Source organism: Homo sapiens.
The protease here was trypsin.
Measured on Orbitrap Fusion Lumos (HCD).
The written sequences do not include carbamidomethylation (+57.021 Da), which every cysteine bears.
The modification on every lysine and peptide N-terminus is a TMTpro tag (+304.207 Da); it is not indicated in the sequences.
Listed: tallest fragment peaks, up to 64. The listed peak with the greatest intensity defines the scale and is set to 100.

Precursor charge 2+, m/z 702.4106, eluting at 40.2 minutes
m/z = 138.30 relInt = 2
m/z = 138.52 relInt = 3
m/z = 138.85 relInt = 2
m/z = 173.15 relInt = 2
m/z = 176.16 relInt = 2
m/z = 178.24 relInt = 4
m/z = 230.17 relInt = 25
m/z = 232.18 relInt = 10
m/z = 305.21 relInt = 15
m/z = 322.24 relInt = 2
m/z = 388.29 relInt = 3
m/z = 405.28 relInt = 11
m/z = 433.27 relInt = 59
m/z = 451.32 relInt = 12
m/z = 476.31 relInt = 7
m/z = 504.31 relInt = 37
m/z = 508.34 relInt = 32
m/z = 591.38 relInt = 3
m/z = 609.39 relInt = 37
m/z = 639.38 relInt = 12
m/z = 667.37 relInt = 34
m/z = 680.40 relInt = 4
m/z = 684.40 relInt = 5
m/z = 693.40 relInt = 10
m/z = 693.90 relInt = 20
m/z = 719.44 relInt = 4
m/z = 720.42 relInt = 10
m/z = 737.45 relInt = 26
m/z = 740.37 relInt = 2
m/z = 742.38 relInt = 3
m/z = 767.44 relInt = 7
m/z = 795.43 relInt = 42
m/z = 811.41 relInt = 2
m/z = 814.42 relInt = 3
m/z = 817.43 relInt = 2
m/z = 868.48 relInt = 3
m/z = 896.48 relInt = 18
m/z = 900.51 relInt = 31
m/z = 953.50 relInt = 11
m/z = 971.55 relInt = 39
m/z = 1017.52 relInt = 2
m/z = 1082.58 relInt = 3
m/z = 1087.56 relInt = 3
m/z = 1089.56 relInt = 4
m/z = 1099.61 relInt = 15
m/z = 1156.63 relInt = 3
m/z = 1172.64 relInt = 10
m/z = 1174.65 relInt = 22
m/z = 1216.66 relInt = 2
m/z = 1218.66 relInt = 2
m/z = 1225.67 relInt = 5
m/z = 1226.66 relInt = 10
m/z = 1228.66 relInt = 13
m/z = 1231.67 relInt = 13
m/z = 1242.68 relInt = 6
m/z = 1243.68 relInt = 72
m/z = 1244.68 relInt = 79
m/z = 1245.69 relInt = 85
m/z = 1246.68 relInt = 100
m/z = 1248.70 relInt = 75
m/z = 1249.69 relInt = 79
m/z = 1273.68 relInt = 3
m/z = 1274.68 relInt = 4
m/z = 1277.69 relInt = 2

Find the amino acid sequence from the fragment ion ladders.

The 2+ precursor ion, m/z 702.4106, has neutral mass 1402.807 Da.

y ions in order from the C-terminus, measured from water plus a proton (19.018):
y1 451.32: +432.30 = K(+304.21)
y2 508.34: +57.02 = G
y3 609.39: +101.05 = T
y4 737.45: +128.06 = Q
y5 900.51: +163.06 = Y
y6 971.55: +71.04 = A
Mass difference, last y ion to MH+: 432.26 = Q with the terminal +304.21

b series from the N-terminal end, starting value H+ (1.007):
b1 433.27: +432.26 = Q with the terminal +304.21
b2 504.31: +71.04 = A
b3 667.37: +163.06 = Y
b4 795.43: +128.06 = Q
b5 896.48: +101.05 = T
b6 953.50: +57.02 = G
What remains between the final b ion and the whole peptide (MH+, less water)? 432.30 = K(+304.21)

The peptide in the match is QAYQTGK, at 1402.807 Da by calculation.

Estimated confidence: near certain, 99%
Matched peaks: 305.21 intact tag | 405.28 a1 | 433.27 b1 | 451.32 y1 | 476.31 a2 | 504.31 b2 | 508.34 y2 | 591.38 y3-H2O | 609.39 y3 | 639.38 a3 | 667.37 b3 | 693.40 precursor-H2O^2 | 693.90 precursor-NH3^2 | 719.44 y4-H2O | 720.42 y4-NH3 | 737.45 y4 | 767.44 a4 | 795.43 b4 | 868.48 a5 | 896.48 b5 | 900.51 y5 | 953.50 b6 | 971.55 y6